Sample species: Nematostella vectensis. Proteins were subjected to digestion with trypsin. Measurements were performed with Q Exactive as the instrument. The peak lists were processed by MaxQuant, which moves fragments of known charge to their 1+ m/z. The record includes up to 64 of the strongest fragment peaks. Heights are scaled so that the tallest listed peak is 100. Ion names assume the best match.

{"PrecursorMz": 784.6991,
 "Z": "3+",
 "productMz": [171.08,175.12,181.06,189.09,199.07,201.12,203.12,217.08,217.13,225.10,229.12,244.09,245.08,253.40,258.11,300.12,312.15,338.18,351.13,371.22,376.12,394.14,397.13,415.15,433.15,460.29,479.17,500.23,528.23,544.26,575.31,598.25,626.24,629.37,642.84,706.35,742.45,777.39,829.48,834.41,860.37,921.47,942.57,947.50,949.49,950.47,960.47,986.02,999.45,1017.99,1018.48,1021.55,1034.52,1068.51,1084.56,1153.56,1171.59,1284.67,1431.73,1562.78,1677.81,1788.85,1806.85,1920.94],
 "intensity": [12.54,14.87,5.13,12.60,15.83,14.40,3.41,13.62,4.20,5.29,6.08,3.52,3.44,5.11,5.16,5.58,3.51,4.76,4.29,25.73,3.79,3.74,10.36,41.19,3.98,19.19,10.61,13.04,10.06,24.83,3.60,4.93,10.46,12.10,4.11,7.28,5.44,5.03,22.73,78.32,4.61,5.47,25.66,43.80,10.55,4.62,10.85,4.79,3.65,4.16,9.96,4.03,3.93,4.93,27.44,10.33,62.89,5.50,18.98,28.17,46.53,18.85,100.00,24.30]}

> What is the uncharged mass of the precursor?
Multiplying (m/z − 1.00728) by 3 gives a neutral mass of 2351.075 Da.

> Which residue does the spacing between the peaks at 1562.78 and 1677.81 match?
A gap of 115.03 fits aspartate (D), residue mass 115.03.

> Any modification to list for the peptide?
None to report.

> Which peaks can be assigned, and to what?
mz,ion
1806.85,y16
834.41,y8
1171.59,y11
1677.81,y15
947.50,y9
415.15,b4-H2O
1562.78,y14
1084.56,y10
460.29,y4
1431.73,y13
1788.85,y16-H2O
199.07,b2-H2O
175.12,y1
201.12,internal IS
217.08,b2
189.09,a2
960.47,y17^2+
1153.56,y11-H2O
528.23,b5-H2O
1018.48,y18^2+ isotope
706.35,y6
229.12,internal DI
300.12,b3-H2O
1284.67,y12
225.10,internal SH
777.39,y7
1068.51,y19^2+
338.18,internal ISH
1017.99,y18^2+
642.84,y12^2+
433.15,b4
376.12,internal EDM
394.14,internal DMF
575.31,y5
245.08,internal ED

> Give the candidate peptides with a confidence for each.
ESTDIEDMFISHIGAMDTLAR (prob. 0.99)

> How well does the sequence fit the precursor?
Using the theoretical m/z of 784.6997, one obtains an error of -0.8 ppm.

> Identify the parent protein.
Xylose isomerase (NEMVEDRAFT_v1g229384, A7S4Q7), residues 308 to 328.

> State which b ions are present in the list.
b2 and b4.

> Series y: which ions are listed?
y1, y4, y5, y6, y7, y8, y9, y10, y11, y12, y13, y14, y15, y16, y17, y18 and y19.